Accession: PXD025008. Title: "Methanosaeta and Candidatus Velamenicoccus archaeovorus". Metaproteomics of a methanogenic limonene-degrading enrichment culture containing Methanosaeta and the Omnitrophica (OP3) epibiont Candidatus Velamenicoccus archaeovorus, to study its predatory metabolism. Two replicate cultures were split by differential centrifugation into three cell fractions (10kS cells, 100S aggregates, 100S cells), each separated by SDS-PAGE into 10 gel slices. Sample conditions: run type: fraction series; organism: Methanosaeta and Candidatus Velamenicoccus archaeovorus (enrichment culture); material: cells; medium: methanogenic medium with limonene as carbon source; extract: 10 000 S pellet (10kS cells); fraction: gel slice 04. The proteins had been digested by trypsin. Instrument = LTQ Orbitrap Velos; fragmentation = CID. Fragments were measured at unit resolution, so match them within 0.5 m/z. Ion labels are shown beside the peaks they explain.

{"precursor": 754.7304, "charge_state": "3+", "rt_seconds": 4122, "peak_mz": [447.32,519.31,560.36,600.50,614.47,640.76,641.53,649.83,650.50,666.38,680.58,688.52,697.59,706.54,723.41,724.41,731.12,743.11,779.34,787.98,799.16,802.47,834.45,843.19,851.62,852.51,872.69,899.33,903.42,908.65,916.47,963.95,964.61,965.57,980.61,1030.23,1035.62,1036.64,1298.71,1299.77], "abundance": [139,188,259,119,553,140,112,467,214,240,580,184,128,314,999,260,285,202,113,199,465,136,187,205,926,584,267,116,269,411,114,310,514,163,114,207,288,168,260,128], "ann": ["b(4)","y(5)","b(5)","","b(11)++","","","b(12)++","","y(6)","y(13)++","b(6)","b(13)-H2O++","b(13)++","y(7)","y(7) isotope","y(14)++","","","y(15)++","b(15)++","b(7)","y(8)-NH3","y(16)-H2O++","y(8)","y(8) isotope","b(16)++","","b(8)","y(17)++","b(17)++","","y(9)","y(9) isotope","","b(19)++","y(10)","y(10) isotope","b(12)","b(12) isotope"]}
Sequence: FEAVIQNTPNIAIQGFSLDGK
Match probability: 99%
Modified residues: none
Molecular formula: C102H160N26O32
Theoretical neutral mass: 2261.1692 Da
Explained intensity: 88%
Cleavages seen: 13 of 20
Measured neutral mass: 2261.169 Da
Order taken from the database: F1-V4, P9-I11, L18-D19, G20-K21